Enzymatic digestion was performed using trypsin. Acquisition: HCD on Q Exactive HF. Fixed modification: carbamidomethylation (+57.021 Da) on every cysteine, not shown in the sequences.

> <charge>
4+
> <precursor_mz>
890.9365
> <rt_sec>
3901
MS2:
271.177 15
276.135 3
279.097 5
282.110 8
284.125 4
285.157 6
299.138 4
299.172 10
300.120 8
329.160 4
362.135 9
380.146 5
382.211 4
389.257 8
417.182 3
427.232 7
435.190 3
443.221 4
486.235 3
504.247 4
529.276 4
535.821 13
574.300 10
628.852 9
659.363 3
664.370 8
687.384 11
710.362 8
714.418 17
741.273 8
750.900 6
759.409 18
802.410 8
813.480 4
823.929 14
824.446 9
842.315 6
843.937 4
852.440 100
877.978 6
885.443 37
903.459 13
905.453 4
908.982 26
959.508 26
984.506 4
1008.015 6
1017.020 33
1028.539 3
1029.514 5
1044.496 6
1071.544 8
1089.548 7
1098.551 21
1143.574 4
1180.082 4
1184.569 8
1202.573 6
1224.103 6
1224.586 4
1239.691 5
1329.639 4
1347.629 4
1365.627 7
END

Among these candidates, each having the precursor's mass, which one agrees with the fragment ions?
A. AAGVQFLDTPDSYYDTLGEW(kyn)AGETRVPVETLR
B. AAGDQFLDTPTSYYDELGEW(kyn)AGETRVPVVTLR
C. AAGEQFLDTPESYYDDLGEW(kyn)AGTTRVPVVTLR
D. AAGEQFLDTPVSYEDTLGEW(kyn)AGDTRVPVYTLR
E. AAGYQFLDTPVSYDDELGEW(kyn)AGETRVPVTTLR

A fits best. Matched fragment ions of the b and y series: 22 for A, 1 for B, 1 for C, 1 for D and 3 for E.

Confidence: 0.90
Peaks accounted for: 852.44 [y15++], 885.44 [b9-H2O], 1017.02 [y18++], 908.98 [y16++], 959.51 [y17++], 1098.55 [y19++], 759.41 [y13++], 714.42 [y6], 271.18 [y2-NH3], 823.93 [y14++], 903.46 [b9], 535.82 [y9++], 687.38 [b7], 299.17 [b4], 574.30 [b6], 628.85 [y11++], 362.14 [internal YDT-H2O], 1184.57 [b12-H2O], 664.37 [y12++], 802.41 [b8], 741.27 [internal PDSYYD], 300.12 [internal PDS], 282.11 [internal PDS-H2O], 1365.63 [b13], 427.23 [b5], 1089.55 [y19-H2O++], 1008.02 [y18-H2O++], 1202.57 [b12], 285.16 [internal GVQ], 750.90 [y13-NH3++], 380.15 [internal YDT], 279.10 [internal YD], 1329.64 [y23++], 1180.08 [y20++], 1347.63 [b13-H2O], 813.48 [y7], 504.25 [internal QFLD], 276.14 [internal QF]